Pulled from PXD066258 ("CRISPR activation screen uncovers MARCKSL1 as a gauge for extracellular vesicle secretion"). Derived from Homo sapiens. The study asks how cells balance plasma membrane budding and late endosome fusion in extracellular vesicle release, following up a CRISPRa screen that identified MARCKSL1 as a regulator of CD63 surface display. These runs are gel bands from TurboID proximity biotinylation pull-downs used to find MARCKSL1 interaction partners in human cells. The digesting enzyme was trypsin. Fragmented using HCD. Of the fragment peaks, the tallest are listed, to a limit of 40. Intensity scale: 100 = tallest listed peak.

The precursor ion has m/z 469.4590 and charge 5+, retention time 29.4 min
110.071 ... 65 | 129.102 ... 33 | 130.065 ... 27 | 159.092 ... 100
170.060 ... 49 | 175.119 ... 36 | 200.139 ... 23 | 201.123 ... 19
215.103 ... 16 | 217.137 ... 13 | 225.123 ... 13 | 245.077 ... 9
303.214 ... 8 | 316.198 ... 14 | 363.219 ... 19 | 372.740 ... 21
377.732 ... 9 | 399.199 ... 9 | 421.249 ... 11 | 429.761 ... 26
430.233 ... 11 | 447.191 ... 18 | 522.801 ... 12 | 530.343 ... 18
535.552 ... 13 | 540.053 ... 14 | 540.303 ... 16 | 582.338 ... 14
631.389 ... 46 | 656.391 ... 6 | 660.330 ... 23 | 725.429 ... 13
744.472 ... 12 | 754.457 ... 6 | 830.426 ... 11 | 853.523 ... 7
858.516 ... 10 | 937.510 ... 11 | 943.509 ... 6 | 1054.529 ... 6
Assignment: WLRVTVAGGVHISGLHTESAPR [0.90]
Modifications: none | Elemental formula: C104H167N33O29 | Error: -0.9 ppm | Bond coverage: 5 of 21 | Precursor neutral mass: 2342.259 Da | Order not shown by the fragments: W1-T5, V6-I12, S13-L15, T17-P21
Explained peaks:
159.092  W immonium
110.071  H immonium
175.119  y1
660.330  y6
399.199  y7++
1054.529  y10
656.391  b5